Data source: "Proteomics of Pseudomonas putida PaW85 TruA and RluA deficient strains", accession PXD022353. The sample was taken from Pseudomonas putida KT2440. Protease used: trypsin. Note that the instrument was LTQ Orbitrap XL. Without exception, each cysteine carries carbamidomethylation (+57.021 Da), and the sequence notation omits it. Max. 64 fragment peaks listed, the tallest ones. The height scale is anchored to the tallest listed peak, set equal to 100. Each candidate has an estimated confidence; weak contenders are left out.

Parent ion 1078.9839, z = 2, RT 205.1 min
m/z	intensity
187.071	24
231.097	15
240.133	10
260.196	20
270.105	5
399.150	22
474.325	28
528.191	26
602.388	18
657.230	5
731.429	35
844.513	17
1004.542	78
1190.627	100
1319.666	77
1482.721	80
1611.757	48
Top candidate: GETEEEYEWCLEQTILK (about even); GETEEEYEWCIEQTILK (about even)
The sequence fits with Ile and with Leu.
Observed mass: 2155.953 Da
Fragment assignments under the best match: 187.071 -> b2, 231.097 -> internal ET, 260.196 -> y2, 270.105 -> b3-H2O, 399.150 -> b4-H2O, 474.325 -> y4, 528.191 -> b5-H2O, 602.388 -> y5, 657.230 -> b6-H2O, 731.429 -> y6, 844.513 -> y7, 1004.542 -> y8, 1190.627 -> y9, 1319.666 -> y10, 1482.721 -> y11, 1611.757 -> y12